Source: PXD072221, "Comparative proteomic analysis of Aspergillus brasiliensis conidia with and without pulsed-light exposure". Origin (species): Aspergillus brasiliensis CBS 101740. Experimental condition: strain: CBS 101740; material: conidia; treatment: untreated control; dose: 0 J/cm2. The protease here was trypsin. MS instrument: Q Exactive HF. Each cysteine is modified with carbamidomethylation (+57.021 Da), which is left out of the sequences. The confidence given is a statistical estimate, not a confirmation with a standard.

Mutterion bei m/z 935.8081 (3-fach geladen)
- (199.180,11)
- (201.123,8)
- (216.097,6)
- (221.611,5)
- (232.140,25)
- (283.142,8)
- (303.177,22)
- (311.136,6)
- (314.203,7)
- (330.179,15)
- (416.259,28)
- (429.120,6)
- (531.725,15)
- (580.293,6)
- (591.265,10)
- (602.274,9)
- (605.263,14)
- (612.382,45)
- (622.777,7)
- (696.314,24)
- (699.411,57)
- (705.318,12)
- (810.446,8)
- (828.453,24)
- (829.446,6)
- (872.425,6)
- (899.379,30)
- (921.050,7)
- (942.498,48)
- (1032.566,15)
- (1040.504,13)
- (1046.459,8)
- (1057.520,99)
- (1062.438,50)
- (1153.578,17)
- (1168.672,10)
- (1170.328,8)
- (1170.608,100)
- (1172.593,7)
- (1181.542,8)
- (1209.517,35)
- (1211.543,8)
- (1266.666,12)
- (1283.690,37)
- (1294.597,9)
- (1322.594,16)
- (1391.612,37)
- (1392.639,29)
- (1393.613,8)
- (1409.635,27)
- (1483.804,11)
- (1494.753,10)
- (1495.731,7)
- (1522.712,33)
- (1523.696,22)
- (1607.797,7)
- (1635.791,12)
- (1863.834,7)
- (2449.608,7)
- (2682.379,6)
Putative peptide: YRGETYEYFLSLILDNESPVLAGR, 0.99
Modified residues: none
Elemental formula: C128H193N31O40
Precursor error: +0.1 ppm
Intensity explained: 78%
Protein: Acetoacetate decarboxylase (ASPBRDRAFT_666359, A0A1L9U340)
Residues: 86-109
Species: Aspergillus brasiliensis
Measured neutral mass: 2804.402 Da
Peak annotations:
  1170.608 y(11)
  1057.520 y(10)
  699.411 y(7)
  1062.438 b(8)
  942.498 y(9)
  612.382 y(6)
  1391.612 b(11)-18
  1283.690 y(12)
  1209.517 b(9)
  1522.712 b(12)
  899.379 b(7)
  416.259 y(4)
  1409.635 b(11)
  232.140 y(2)
  828.453 y(8)
  696.314 b(11)-18^2
  303.177 y(3)
  1153.578 y(11)-17
  1322.594 b(10)
  531.725 b(8)^2
  605.263 b(9)^2
  1040.504 y(10)-17
  705.318 b(11)^2
  1266.666 y(12)-17
  1635.791 b(13)
  1483.804 y(14)
  1294.597 a(10)
  810.446 y(8)-18
  283.142 internal YF-28
  201.123 internal LS
  314.203 internal LSL
  1607.797 a(13)
  311.136 internal YF